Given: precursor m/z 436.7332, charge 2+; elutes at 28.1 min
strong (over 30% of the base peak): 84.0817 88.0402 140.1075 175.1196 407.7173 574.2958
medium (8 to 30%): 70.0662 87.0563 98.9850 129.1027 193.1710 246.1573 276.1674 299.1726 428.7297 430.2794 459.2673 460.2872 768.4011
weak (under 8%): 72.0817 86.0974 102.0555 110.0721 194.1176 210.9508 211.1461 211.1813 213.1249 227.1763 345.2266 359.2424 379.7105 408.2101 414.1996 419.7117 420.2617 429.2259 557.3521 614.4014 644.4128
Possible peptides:
1. NK[Propionyl]DNVAR, 90%
Mods: propionylation on K2
Formula: C35H61N13O13
Monoisotopic mass: 871.4512 Da
Organism: Homo sapiens
Precursor neutral mass: 871.452 Da
Order taken from the database: none
Assigned peaks:
m/z 88.04: imm. D
m/z 574.30: y5
m/z 175.12: y1
m/z 459.27: y4
m/z 299.17: b2
m/z 246.16: y2
m/z 87.06: a1
m/z 379.71: y6^2
m/z 414.20: b3
m/z 72.08: imm. V
m/z 345.23: y3

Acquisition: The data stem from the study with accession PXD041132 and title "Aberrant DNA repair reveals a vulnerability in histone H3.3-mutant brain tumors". The specimen is from Homo sapiens. enzyme=trypsin. Precursors were fragmented using HCD; instrument: Q Exactive HF.